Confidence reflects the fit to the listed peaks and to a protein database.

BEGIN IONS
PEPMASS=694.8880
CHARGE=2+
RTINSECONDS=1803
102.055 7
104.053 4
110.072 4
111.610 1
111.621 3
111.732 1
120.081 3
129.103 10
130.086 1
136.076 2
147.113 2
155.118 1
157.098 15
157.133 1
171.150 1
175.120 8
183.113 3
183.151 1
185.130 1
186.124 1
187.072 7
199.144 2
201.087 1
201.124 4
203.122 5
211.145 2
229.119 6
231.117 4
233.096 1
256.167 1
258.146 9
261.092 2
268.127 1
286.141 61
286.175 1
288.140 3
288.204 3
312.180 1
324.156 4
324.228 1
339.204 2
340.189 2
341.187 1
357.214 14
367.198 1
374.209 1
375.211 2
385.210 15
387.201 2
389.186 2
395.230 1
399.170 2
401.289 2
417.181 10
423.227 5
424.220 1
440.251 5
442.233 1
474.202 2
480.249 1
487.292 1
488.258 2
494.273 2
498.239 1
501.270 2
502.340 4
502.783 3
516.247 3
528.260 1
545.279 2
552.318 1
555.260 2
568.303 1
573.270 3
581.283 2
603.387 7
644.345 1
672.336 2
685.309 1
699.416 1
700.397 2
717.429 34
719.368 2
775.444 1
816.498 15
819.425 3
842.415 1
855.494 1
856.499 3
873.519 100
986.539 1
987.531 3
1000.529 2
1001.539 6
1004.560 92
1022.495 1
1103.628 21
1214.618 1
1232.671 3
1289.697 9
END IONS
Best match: VGEVMGVNTTLLR
Certainty: very strong, 99%
Runners-up: none close
Molecular formula: C59H105N17O19S
Calculated monoisotopic mass: 1387.7493 Da
Explained intensity: 83%
Bonds covered: 12 of 12
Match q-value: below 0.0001
Protein match: Acetylglutamate kinase (argB, Q72C18)
Location: 157-169
Stretches of unproven order: none
Identified fragments: immonium E 102.06, immonium M 104.05, a2 129.10, b2 157.10, y1 175.12, int(GE) 187.07, int(EV-CO) 201.12, int(VM-CO) 203.12, int(EV) 229.12, int(VM) 231.12, a3 258.15, b3-H2O 268.13, b3 286.14, int(VMG) 288.14, y2 288.20, a4 357.21, b4-H2O 367.20, b4 385.21, y3 401.29, int(GEVM) 417.18, a5 488.26, y9-NH3^2+ 494.27, b5-H2O 498.24, y4 502.34, y9^2+ 502.78, b5 516.25, a6 545.28, y10^2+ 552.32, b6-H2O 555.26, b6 573.27, y5 603.39, a7 644.35, b7 672.34, y6-H2O 699.42, y6-NH3 700.40, y6 717.43, y7 816.50, y8-NH3 856.50, y8 873.52, y9-NH3 987.53, y9 1004.56, y10 1103.63, y11 1232.67, y12 1289.70

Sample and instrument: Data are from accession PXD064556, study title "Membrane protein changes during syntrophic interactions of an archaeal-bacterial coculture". Species listed for the study: Nitratidesulfovibrio vulgaris str. Hildenborough and Methanococcus maripaludis S2. Enzymatic digestion was performed using trypsin. The measurements used Orbitrap Exploris 480 as the mass spectrometer and HCD for fragmentation.